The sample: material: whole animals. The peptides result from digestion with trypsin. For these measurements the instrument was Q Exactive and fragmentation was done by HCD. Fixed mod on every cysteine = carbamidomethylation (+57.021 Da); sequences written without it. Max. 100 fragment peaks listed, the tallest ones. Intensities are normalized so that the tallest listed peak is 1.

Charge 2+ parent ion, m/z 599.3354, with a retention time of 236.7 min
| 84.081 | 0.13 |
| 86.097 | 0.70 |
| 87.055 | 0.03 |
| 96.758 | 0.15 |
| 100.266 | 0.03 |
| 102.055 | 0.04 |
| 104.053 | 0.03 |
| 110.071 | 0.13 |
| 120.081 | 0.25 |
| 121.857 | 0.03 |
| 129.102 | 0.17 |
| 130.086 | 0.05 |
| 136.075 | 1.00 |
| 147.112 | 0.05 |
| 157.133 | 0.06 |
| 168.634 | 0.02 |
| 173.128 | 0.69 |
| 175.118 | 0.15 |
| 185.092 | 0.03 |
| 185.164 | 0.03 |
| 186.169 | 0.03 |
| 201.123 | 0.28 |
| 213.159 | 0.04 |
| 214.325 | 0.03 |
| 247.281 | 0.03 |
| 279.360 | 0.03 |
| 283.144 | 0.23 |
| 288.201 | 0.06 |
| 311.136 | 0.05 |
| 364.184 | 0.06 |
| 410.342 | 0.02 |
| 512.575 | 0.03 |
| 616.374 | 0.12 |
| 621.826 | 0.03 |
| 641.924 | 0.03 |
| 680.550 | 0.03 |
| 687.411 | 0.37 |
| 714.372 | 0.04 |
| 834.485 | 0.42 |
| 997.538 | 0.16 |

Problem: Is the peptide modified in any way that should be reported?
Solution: Modifications to report: none.

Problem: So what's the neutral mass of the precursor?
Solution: It is 1196.656 Da, since (m/z − 1.00728) × 2 gives that value.

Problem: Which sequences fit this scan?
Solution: SLYFANTLIR
Confidence in the match: firm

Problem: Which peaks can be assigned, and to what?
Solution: imm L/I 86.097 | imm N 87.055 | imm F 120.081 | imm Y 136.075 | a2 173.128 | y1 175.118 | b2 201.123 | internal-YF-CO 283.144 | y2 288.201 | internal-YF 311.136 | b3 364.184 | y5 616.374 | y6 687.411 | y7 834.485 | y8 997.538

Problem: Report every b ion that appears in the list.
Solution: b2 and b3.

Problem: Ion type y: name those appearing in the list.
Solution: y1, y2, y5, y6, y7 and y8.

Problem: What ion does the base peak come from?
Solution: The peak at m/z 136.075 comes from imm Y, that is, the immonium ion of tyrosine.